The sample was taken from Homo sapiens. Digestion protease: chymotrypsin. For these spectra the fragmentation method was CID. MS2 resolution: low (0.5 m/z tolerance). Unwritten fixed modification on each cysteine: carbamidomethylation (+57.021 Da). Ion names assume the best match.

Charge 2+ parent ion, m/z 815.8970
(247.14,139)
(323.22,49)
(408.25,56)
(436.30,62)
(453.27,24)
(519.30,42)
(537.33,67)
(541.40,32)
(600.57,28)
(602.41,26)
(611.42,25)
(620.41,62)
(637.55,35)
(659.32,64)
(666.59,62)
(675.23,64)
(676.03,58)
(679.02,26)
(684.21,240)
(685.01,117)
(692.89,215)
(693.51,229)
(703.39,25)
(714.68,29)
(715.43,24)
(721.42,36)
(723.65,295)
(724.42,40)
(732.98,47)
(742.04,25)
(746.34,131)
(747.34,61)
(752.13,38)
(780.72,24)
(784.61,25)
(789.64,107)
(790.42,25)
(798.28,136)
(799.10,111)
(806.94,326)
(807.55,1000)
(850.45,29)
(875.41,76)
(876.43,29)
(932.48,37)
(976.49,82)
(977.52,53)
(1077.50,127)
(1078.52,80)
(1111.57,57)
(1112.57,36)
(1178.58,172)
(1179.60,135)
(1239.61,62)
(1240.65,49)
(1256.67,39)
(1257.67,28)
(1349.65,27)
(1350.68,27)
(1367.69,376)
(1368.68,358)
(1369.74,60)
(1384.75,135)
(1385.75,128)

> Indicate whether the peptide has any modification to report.
No, none.

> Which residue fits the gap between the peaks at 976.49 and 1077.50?
The spacing of 101.01 matches threonine (T), whose residue mass is 101.05.

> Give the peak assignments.
m/z 247.14: y2 +PM
m/z 659.32: y5 +RQQ
m/z 746.34: y6 +S
m/z 875.41: y7 +E
m/z 976.49: y8 +T
m/z 1077.50: y9 +T
m/z 1178.58: y10 +T
m/z 723.65: y13(2+) +PGL
m/z 453.27: b5
m/z 1256.67: b12
m/z 1384.75: b13 +Q
m/z 692.89: b13(2+)
m/z 323.22: b4-NH3
m/z 436.30: b5-NH3
m/z 537.33: b6-NH3
m/z 1111.57: b11-NH3
m/z 1239.61: b12-NH3
m/z 1367.69: b13-NH3
m/z 806.94: precursor-H2O(2+)
m/z 747.34: y6 13C
m/z 876.43: y7 13C
m/z 977.52: y8 13C
m/z 1078.52: y9 13C
m/z 1112.57: b11-NH3 13C
m/z 1179.60: y10 13C
m/z 1240.65: b12-NH3 13C
m/z 1257.67: b12 13C
m/z 1368.68: b13-NH3 13C
m/z 1385.75: b13 13C

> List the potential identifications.
#1 QGPGLTTTESRQQPM, 99%

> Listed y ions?
y2, y5, y6, y7, y8, y9, y10 and y13.

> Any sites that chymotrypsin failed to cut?
No cut occurred after L5, so the count is 1.